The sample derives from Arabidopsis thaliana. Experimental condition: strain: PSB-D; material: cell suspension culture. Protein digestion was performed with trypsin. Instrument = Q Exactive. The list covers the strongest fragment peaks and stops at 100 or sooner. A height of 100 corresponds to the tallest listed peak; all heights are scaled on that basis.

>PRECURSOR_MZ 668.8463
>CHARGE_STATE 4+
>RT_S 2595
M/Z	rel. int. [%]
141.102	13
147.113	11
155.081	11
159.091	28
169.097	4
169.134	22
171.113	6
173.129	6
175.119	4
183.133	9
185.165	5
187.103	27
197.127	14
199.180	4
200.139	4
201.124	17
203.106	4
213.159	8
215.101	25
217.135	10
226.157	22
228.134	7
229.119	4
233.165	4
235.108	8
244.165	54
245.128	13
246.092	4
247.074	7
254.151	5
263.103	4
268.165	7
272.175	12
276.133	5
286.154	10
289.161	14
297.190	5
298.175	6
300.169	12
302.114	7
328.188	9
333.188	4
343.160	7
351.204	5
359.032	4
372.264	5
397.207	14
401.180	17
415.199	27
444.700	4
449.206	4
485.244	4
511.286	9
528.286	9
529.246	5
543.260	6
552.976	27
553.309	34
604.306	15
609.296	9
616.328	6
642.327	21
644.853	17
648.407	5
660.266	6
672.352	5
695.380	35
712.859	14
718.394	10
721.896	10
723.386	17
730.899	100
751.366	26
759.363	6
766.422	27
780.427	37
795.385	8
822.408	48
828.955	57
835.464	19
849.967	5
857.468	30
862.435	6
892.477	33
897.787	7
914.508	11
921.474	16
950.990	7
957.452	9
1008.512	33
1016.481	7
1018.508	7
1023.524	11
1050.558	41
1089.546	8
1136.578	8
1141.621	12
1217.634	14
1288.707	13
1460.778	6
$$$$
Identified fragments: y1 +K = 147.113, y2 +P = 244.165, y3 +K = 372.264, y5 +YL = 648.407, y7 +HE = 914.508, y9 +QV = 1141.621, y10 +F = 1288.707, y10++ = 644.853, y11++ +T = 695.380, y12 +A = 1460.778, y12++ = 730.899, y13++ +V = 780.427, y14++ +P = 828.955, y14+++ = 552.976, y15++ +G = 857.468, b2 +LW = 300.169, b3 +D = 415.199, b4 +I = 528.286, b5 +N = 642.327, y2-H2O = 226.157, y12-H2O++ = 721.896, a2 = 272.175, int(GPV) = 254.151, int(PVA) = 268.165, int(DIN) = 343.160, int(HEYL) = 543.260, Imm-W = 159.091, y14+++ 13C = 553.309
Proposed peptides:
- LWDINMDAGPVATFQVHEYLKPK, confident
Mods: none
Precursor error: +3.5 ppm
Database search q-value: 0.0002
Precursor neutral mass: 2671.356 Da